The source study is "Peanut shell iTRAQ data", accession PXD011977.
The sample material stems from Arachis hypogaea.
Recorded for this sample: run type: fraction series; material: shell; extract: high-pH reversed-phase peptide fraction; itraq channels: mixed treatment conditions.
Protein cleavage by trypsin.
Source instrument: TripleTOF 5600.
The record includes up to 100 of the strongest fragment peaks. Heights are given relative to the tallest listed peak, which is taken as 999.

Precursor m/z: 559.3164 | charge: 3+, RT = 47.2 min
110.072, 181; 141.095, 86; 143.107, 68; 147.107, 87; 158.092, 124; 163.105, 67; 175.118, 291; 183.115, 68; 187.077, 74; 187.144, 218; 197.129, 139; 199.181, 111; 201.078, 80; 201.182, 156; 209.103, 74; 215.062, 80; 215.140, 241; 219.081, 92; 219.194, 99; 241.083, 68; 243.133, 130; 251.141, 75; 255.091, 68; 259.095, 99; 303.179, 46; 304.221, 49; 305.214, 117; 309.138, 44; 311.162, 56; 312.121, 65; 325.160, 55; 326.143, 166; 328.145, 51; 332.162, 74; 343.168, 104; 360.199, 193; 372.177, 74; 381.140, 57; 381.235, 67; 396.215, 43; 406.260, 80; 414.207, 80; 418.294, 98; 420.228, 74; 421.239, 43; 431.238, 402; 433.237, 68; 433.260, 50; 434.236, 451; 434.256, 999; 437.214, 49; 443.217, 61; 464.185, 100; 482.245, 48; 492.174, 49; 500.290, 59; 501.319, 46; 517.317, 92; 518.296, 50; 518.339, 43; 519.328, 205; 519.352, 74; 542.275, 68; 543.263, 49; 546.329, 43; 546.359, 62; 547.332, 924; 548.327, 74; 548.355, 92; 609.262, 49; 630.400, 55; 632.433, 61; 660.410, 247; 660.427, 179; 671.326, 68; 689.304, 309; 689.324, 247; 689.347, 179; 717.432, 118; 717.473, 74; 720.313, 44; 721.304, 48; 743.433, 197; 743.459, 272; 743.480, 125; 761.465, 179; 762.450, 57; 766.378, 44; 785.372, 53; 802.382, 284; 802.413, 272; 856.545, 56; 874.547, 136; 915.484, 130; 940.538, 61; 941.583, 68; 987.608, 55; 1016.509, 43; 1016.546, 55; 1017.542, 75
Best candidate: [iTRAQ8plex]-ELITILEEAGQR, 0.99
Chemical formula: C66[13C]7H126N19[15N]O24 | Calculated monoisotopic mass: 1674.9459 Da | Explained intensity: 50% | Neutral mass: 1674.927 Da | Residues whose order the peaks leave open: none
Peak annotations: b1 434.256, b2 547.332, y4 431.238, y1 175.118, y7 802.413, b4-H2O 743.459, y6 689.324, internal IT 215.140, internal IT-CO 187.144, y3 360.199, b3 660.427, b4 761.465, internal IT-H2O 197.129, b5 874.547, internal LE 243.133, y8 915.484, y1-NH3 158.092, tag ion 305.214, y3-NH3 343.168, internal EE 259.095, y4-NH3 414.207, a1 406.260, a2 519.352, internal LEE 372.177, internal EE-H2O 241.083, y5-H2O 542.275, a3 632.433, internal LEEA 443.217, b5-H2O 856.545, y9 1016.546, y7-NH3 785.372, y5-NH3 543.263, y2 303.179